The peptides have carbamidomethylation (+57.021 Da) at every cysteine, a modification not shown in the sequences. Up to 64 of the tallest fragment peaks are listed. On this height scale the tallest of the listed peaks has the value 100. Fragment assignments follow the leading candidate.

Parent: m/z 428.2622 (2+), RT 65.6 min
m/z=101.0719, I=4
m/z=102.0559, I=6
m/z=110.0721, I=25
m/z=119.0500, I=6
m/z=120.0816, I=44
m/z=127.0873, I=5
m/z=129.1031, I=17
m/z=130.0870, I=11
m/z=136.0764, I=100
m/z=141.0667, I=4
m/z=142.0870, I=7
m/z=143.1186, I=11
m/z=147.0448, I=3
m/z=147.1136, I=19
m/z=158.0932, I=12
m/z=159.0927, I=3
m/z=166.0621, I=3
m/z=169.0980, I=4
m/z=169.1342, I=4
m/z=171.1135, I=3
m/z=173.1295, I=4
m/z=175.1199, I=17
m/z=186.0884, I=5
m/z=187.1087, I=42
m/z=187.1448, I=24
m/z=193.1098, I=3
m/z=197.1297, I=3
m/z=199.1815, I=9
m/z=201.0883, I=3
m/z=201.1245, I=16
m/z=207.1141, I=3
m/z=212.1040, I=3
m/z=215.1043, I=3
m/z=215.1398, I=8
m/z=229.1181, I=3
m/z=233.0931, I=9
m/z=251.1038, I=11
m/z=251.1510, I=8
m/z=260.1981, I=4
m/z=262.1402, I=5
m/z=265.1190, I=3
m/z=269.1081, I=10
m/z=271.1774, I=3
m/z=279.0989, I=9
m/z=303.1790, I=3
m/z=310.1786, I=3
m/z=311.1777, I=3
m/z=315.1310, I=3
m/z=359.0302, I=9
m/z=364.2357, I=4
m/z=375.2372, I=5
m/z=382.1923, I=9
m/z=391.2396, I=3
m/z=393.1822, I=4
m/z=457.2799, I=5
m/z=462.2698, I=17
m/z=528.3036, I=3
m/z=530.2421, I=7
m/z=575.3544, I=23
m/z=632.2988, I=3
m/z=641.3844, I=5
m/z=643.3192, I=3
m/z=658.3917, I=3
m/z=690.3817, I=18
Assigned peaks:
* 110.0721 = imm. H
* 129.1031 = y1-H2O
* 130.0870 = y1-NH3
* 147.1136 = y1
* 187.1448 = a2
* 197.1297 = b2-H2O
* 215.1398 = b2
* 260.1981 = y2
* 391.2396 = y3
* 528.3036 = y4
* 641.3844 = y5
Best candidate: TLLHMLK - 80%

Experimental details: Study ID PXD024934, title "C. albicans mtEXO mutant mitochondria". organism=Candida albicans. Sample details: material: isolated mitochondria; extract: FASP trypsin digest. The proteins underwent trypsin digestion. Fragmentation was carried out by HCD, with LTQ Orbitrap Elite as the instrument.